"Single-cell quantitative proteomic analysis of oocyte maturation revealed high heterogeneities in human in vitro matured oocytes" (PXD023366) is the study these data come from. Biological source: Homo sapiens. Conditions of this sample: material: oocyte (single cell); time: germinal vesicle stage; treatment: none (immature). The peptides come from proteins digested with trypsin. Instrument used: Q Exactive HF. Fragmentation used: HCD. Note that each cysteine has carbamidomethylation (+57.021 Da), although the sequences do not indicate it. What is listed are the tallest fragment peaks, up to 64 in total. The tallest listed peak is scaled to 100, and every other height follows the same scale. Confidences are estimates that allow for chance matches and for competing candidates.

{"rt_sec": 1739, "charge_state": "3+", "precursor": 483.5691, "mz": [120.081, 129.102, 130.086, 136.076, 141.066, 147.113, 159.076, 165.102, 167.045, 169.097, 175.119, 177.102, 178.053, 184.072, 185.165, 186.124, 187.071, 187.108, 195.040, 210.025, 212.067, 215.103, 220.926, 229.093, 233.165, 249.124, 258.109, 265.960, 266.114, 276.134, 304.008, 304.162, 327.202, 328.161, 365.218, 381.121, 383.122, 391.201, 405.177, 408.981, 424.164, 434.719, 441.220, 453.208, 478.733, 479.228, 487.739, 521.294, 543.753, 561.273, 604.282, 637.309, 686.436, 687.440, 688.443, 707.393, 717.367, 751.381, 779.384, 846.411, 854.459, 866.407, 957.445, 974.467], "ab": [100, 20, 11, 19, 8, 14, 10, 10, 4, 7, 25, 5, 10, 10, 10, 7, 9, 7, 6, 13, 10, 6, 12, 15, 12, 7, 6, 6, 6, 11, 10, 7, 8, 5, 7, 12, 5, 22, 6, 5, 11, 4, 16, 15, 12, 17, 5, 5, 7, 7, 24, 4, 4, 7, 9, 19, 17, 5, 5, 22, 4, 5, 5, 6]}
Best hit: NNVFQEIYHER (almost certain, 99%)
Mods: none
Theoretical neutral mass: 1447.6844 Da
Precursor error: +0.7 ppm
Bond coverage: 9 of 10
Protein match: Serine/threonine-protein kinase 31 (STK31, Q9BXU1)
Protein positions: 676-686
Species: Homo sapiens
Residues whose order the peaks leave open: none
Matched peaks: 175.119: y1 | 304.162: y2 | 441.220: y3 | 604.282: y4 | 717.367: y5 | 846.411: y6 | 974.467: y7 | 487.739: y7(2+) | 561.273: y8(2+) | 229.093: b2 | 328.161: b3 | 957.445: y7-NH3 | 478.733: y7-H2O(2+) | 479.228: y7-NH3(2+) | 212.067: b2-NH3 | 258.109: QE internal | 276.134: FQ internal | 405.177: FQE internal | 120.081: immonium F | 136.076: immonium Y